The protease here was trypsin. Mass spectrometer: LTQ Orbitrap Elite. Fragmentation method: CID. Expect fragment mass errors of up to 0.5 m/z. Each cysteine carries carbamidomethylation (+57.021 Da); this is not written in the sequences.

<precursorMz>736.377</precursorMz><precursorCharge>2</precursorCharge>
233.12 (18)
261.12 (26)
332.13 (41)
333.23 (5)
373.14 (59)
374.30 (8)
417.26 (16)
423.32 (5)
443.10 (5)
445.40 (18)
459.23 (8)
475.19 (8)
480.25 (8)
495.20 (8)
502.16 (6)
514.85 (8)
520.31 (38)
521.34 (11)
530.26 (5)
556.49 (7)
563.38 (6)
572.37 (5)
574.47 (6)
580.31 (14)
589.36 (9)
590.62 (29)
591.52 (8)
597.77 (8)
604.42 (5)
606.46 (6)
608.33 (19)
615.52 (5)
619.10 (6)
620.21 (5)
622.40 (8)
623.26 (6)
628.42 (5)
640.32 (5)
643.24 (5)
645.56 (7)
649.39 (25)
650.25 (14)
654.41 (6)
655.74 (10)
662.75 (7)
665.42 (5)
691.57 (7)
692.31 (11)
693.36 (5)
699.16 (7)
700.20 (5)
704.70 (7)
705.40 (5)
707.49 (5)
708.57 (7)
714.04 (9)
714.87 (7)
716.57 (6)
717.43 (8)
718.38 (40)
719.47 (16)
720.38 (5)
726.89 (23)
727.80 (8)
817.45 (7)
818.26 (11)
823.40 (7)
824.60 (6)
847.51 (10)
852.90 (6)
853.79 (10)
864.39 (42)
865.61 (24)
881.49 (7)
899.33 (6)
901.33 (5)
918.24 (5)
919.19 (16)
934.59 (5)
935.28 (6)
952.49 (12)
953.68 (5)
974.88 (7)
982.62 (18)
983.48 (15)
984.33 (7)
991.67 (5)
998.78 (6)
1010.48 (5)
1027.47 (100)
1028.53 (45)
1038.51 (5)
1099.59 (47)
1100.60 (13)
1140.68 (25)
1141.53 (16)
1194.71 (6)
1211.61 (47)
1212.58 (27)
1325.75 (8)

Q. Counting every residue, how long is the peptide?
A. It has 12 residues.

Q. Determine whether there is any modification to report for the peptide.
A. No.

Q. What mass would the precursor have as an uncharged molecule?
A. The value is 1470.739 Da, the product of (m/z − 1.00728) and 2.

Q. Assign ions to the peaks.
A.
373.14 y3 +PEK
520.31 y4 +F
649.39 y5 +E
864.39 y7 +QS
1027.47 y8 +Y
1140.68 y9 +L
1211.61 y10 +A
261.12 b2 +FL
332.13 b3 +A
445.40 b4 +L
608.33 b5 +Y
823.40 b7 +QS
952.49 b8 +E
1099.59 b9 +F
1325.75 b11 +PE
1010.48 y8-17
718.38 b6-18
233.12 a2
417.26 a4
580.31 a5
374.30 y3 13C
521.34 y4 13C
650.25 y5 13C
719.47 b6-18 13C
953.68 b8 13C
1028.53 y8 13C
1100.60 b9 13C
1141.53 y9 13C
1212.58 y10 13C

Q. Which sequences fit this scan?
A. FLALYQSEFPEK
Posterior probability: 0.99

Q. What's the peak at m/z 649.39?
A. m/z 649.39: y5, the last 5 residues (EFPEK), charge 1+.

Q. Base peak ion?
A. m/z 1027.47 = y8; the last 8 residues (YQSEFPEK), charge 1+.